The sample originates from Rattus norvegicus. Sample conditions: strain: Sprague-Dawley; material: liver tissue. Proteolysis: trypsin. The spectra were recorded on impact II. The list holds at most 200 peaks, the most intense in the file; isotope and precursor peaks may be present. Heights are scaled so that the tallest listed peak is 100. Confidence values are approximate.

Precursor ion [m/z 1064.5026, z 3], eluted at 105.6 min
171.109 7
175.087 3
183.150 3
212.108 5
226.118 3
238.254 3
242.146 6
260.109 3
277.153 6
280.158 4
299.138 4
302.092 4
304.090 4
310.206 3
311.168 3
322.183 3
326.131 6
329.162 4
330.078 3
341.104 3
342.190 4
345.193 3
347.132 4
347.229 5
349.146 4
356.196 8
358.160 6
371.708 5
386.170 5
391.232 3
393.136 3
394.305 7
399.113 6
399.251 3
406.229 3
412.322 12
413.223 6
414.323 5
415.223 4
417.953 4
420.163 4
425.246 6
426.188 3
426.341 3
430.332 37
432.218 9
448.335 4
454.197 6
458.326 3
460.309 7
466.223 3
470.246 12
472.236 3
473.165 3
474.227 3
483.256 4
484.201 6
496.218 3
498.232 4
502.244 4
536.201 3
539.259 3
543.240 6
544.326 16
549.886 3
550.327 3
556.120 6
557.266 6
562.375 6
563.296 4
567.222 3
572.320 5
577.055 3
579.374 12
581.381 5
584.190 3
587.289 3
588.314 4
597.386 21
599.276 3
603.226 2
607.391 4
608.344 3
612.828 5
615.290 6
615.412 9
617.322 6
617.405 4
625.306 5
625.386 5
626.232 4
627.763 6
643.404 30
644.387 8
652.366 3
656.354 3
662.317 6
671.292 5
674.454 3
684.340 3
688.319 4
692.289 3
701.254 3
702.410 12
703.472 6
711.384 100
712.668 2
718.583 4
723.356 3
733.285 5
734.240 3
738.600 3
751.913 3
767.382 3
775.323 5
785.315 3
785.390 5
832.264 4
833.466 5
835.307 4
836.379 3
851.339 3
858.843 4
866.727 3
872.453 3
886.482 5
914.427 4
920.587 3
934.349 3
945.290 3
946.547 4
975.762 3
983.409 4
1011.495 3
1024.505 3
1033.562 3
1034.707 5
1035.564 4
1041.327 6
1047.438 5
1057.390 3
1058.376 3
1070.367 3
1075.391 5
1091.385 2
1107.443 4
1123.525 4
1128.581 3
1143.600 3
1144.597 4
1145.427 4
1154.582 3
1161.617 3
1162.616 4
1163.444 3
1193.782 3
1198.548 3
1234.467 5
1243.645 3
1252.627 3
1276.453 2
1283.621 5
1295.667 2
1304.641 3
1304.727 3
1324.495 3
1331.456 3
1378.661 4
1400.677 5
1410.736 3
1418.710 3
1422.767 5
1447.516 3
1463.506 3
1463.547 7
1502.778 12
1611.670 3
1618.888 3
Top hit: AMEGLGMDEGDGEGNILPIMQSLMQNLLSK
Reliability: 0.60
Alternatives: other - 0.40
Neutral mass: 3190.486 Da
Fragment ions: 1502.778 y13, 702.410 y6, 460.309 y4, 1463.547 b15, 347.229 y3, 833.466 y7, 572.320 y10-H2O 2+, 1144.597 y10-NH3, 946.547 y8, 1162.616 y10 13C, 1145.427 b12-H2O, 1143.600 y10-H2O, 1163.444 b12, 934.349 b9, 175.087 a2, 1033.562 y9, 1161.617 y10, 751.913 y13 2+